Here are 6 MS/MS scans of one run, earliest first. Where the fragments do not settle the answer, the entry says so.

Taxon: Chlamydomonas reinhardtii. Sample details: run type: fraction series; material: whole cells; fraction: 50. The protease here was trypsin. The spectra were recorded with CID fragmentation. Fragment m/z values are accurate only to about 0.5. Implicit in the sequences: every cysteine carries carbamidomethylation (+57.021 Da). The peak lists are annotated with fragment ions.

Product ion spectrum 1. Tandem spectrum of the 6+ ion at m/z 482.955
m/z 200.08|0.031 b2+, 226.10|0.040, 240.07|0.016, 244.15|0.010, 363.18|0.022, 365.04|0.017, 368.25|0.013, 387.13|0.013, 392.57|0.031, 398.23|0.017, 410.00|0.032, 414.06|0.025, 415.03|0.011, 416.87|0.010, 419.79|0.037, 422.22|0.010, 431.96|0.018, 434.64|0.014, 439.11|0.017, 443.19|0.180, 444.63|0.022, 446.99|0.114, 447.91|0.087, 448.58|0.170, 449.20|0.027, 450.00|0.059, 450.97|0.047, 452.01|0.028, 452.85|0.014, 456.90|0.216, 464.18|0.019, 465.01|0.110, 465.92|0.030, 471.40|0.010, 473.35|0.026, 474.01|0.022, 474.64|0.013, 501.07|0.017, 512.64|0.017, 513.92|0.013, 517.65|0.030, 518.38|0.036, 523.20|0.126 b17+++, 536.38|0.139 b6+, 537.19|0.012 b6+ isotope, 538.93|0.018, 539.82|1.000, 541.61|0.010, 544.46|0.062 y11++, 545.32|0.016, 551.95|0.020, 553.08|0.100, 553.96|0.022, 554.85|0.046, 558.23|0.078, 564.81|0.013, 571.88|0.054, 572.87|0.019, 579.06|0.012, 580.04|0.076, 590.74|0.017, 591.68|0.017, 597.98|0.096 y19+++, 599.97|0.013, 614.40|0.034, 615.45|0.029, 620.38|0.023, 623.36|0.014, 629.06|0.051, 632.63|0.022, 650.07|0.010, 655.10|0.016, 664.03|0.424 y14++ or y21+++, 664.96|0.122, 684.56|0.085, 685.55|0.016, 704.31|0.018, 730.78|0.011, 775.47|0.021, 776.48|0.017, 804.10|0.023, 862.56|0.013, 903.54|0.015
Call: AKPAAPKPAAAKPAAPQPAAPKPAAPKPGPK
Conf.: confident

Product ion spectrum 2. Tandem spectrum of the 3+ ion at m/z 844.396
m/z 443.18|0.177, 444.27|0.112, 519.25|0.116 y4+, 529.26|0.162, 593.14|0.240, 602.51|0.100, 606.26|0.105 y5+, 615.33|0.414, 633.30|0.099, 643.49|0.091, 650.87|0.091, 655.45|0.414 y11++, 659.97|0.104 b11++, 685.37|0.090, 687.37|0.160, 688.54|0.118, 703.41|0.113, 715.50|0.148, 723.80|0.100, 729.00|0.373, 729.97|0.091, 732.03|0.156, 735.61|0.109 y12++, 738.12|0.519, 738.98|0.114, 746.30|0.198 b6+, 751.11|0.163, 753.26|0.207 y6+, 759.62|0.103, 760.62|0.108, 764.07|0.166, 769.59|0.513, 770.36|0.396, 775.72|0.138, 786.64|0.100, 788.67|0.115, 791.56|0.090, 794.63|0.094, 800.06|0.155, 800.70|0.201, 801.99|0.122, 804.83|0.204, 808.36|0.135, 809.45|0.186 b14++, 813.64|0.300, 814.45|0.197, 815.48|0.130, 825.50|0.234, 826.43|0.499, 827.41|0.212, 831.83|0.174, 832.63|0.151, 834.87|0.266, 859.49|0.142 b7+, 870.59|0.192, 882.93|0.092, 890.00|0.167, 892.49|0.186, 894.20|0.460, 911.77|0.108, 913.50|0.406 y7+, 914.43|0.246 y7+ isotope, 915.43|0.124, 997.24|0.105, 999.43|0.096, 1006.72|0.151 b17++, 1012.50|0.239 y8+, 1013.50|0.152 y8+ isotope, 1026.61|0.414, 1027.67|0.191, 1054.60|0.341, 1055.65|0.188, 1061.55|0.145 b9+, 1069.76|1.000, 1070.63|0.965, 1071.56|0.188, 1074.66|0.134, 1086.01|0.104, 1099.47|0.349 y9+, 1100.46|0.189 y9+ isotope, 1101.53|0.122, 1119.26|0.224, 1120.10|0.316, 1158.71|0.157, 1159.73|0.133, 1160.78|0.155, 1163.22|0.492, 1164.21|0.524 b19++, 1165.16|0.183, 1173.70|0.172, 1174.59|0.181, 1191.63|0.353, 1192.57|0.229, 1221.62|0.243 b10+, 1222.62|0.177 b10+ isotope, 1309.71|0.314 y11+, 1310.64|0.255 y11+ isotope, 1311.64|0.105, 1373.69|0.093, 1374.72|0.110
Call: VRDFEVIDSCPLSVCFSWEGK isolated at M+1
Conf.: confident

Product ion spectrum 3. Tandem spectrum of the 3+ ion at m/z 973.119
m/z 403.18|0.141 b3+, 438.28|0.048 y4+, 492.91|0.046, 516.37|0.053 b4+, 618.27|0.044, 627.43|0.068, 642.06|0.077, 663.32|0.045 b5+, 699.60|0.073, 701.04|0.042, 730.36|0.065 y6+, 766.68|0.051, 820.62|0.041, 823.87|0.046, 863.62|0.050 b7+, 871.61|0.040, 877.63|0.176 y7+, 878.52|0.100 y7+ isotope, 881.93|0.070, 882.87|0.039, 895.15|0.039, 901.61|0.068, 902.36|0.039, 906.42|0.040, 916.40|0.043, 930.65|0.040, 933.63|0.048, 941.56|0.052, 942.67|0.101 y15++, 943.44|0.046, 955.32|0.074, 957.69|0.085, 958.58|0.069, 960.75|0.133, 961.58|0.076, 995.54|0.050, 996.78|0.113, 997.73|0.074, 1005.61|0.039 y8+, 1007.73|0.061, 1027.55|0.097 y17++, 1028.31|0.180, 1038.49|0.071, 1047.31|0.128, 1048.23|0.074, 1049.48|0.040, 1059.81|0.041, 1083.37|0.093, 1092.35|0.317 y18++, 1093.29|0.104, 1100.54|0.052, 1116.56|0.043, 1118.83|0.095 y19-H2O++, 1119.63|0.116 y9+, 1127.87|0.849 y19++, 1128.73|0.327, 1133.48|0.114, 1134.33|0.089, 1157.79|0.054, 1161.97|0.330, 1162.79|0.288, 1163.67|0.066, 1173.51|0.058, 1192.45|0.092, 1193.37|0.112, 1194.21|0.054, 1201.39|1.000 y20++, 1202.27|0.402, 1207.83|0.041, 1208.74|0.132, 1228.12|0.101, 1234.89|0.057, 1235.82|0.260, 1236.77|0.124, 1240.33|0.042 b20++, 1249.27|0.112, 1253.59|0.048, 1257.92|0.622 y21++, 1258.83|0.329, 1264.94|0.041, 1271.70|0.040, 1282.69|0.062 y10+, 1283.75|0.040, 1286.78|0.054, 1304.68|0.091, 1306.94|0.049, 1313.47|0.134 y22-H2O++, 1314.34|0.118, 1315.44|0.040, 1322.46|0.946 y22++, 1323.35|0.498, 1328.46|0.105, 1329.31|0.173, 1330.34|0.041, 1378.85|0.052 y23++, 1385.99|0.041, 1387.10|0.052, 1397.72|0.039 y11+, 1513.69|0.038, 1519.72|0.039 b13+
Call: CLELFAEVAENKDDYNKFYESFGK isolated at M+1
Conf.: leaning
Alternative assignments: CLELFAEVAEN[Deamidated]KDDYNKFYESFGK - doubtful
The extra dalton could be deamidation or an isotope peak.

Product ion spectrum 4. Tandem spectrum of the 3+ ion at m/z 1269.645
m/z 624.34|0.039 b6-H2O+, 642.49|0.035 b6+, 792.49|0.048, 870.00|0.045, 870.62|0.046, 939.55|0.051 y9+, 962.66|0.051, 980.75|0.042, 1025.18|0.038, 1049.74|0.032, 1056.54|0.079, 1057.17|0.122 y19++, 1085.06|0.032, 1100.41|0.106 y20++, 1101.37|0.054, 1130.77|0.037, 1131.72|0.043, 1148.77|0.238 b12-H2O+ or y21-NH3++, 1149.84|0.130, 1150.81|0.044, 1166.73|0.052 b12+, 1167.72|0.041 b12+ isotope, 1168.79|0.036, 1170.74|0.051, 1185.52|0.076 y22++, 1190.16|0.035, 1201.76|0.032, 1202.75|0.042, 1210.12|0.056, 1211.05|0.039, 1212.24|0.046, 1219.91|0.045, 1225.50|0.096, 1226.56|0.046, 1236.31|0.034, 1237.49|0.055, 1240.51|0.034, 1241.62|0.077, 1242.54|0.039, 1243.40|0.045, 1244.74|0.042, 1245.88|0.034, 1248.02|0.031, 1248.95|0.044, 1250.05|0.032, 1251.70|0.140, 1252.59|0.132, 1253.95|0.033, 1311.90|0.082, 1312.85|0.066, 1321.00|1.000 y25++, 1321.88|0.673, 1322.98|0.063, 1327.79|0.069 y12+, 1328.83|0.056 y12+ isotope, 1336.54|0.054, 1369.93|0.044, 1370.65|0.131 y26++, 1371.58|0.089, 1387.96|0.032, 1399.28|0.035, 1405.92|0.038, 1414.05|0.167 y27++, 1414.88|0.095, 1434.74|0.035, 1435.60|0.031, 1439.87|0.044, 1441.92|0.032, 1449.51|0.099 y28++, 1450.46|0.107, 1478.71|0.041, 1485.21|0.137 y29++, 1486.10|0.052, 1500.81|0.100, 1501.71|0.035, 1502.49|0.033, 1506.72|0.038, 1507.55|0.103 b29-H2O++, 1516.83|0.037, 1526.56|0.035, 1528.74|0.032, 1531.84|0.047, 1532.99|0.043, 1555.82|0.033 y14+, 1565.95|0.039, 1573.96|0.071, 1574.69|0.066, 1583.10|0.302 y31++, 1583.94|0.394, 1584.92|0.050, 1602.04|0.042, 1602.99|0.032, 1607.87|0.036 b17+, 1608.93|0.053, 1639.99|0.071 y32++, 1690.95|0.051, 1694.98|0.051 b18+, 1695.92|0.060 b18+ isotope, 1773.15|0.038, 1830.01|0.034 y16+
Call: SLQVTLPVAASVPSSGLSPADCNN[Deamidated]IFQLYATGTTTPK
Conf.: tentative
Alternative assignments: SLQVTLPVAASVPSSGLSPADCNNIFQ[Deamidated]LYATGTTTPK - doubtful; SLQVTLPVAASVPSSGLSPADCN[Deamidated]NIFQLYATGTTTPK - doubtful
The fragments leave the site open.

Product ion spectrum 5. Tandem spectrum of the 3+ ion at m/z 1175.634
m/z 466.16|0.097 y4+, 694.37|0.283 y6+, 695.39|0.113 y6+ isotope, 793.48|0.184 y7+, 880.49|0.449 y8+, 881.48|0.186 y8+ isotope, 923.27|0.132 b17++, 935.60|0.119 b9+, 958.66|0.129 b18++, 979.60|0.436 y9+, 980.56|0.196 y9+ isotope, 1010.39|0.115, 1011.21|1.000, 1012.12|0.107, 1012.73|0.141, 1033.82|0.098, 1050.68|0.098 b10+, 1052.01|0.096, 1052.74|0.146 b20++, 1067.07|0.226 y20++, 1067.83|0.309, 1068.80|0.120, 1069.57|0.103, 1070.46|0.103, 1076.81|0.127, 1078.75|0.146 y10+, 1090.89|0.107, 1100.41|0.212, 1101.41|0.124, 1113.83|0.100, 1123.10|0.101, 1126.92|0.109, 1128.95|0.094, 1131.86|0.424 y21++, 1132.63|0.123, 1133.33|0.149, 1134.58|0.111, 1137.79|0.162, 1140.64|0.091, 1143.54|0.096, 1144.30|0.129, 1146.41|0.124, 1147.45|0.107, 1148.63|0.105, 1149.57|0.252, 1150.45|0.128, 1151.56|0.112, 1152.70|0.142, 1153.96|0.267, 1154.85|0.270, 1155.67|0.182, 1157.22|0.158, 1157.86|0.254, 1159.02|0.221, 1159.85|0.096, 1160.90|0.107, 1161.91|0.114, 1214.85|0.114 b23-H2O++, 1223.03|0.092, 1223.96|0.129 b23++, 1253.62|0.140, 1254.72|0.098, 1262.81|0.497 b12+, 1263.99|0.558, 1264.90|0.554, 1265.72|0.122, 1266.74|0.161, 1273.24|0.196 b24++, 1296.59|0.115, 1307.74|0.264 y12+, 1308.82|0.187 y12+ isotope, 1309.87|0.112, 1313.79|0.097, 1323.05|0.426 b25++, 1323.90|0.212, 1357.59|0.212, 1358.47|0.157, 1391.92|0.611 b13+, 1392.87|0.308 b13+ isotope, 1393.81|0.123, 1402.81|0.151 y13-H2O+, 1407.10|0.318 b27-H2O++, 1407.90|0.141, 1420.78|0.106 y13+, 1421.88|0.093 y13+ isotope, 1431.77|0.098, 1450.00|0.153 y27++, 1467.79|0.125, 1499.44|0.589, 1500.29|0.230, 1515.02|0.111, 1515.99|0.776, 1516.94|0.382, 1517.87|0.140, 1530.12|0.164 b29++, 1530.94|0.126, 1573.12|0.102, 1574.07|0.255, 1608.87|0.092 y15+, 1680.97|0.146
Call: QLAIAEPLVDIVEPDQIASTIQTVVSVDISTMK isolated at M+1
Conf.: fairly confident

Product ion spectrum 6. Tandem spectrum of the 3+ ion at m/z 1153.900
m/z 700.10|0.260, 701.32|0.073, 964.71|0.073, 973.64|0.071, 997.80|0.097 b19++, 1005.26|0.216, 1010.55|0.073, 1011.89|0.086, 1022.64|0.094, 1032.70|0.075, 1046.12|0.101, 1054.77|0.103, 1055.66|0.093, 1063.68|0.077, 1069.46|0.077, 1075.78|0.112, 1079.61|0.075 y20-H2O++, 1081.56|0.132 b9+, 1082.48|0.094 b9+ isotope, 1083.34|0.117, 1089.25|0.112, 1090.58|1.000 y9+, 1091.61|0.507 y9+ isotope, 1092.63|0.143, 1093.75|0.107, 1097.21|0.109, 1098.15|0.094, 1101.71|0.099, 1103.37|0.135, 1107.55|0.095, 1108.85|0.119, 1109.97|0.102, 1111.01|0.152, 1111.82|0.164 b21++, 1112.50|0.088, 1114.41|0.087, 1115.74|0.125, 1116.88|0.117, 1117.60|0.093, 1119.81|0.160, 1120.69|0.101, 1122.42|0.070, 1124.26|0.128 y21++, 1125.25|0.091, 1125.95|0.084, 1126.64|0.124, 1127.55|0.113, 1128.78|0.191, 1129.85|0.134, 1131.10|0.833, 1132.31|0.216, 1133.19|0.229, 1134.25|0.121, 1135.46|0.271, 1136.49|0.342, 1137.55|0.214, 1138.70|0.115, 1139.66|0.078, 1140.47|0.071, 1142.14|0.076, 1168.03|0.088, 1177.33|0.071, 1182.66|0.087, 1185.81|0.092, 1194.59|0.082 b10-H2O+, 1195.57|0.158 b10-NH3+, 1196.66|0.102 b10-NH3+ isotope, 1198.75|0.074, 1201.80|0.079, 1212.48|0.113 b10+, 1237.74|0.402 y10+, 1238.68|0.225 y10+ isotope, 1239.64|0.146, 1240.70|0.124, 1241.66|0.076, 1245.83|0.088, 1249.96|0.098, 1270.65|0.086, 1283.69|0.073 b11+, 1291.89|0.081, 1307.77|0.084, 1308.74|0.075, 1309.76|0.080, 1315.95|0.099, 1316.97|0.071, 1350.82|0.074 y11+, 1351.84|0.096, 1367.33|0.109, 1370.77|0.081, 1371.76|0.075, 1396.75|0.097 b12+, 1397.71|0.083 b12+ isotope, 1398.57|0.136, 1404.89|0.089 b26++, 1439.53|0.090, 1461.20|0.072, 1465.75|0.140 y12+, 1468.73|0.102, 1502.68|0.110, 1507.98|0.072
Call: DKMYSEDVLMALAAGGVLEDLFPDLNLSFER isolated at M+1
Conf.: fairly confident